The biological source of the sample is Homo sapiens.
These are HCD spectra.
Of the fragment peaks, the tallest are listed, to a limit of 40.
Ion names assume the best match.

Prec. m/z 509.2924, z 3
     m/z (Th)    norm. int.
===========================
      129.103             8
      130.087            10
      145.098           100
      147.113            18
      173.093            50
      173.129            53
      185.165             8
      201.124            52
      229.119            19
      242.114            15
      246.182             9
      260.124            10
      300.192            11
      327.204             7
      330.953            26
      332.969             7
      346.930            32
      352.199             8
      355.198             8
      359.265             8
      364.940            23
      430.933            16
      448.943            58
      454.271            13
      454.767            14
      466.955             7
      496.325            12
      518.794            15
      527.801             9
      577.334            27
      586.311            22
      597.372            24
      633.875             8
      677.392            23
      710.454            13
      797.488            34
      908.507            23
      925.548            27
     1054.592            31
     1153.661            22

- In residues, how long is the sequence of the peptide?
  The peptide has 14 residues.

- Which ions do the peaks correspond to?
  {"y(1)": 147.113, "y(2)": 246.182, "y(3)": 359.265, "y(4)": 496.325, "y(5)": 597.372, "y(6)": 710.454, "y(7)": 797.488, "y(8)": 925.548, "y(9)": 1054.592, "y(9)++": 527.801, "y(10)": 1153.661, "y(10)++": 577.334, "y(11)++": 633.875, "y(12)++": 677.392, "b(2)": 173.093, "b(3)": 260.124, "y(1)-H2O": 129.103, "y(1)-NH3": 130.087, "y(8)-NH3++": 454.767, "y(9)-H2O++": 518.794, "b(3)-H2O": 242.114, "b(4)-H2O": 355.198, "b(5)-H2O": 454.271, "a(2)": 145.098, "internal SI-CO": 173.129, "internal SI": 201.124, "internal VE": 229.119, "internal SIV": 300.192, "internal LTH": 352.199}

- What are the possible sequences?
  TASIVEQSLTHLVK
Match probability: 99%

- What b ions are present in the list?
  b2 and b3.